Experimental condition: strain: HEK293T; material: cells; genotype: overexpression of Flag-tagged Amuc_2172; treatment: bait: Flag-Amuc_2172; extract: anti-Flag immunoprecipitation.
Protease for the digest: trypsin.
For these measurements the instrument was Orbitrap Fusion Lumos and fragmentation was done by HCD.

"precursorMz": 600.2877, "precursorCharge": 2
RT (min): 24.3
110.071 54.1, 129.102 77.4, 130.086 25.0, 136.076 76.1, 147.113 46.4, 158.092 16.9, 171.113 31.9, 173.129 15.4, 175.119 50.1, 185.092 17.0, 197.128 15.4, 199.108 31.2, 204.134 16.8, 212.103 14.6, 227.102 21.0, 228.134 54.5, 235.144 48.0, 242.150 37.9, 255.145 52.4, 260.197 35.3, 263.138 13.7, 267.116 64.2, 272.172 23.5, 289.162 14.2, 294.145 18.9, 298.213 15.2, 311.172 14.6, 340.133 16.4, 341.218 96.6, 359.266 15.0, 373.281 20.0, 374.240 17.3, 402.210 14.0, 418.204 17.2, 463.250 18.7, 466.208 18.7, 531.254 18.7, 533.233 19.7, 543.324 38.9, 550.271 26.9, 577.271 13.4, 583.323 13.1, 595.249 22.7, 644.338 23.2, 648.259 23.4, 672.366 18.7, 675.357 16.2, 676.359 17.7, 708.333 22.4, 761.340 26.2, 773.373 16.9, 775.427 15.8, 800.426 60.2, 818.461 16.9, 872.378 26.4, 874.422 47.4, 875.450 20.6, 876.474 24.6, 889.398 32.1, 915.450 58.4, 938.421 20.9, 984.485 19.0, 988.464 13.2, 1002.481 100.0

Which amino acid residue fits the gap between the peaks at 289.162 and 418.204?
With a residue mass of 129.043, glutamate (E) matches the gap of 129.042.

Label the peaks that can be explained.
{"158.092": "y1-NH3", "175.119": "y1", "212.103": "b2", "267.116": "y5^2+", "289.162": "y3", "294.145": "b3-NH3", "311.172": "b3", "418.204": "y4", "533.233": "y5", "648.259": "y6", "761.340": "y7", "872.378": "y8-NH3", "889.398": "y8", "988.464": "y9"}

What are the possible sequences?
1) NPVQLDDEGGR: 0.99

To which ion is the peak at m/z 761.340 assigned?
Ion y7 is the peak at m/z 761.340: the last 7 residues (LDDEGGR), charge 1+.

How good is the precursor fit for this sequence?
Theoretical m/z = 600.2862, thus error = +2.5 ppm.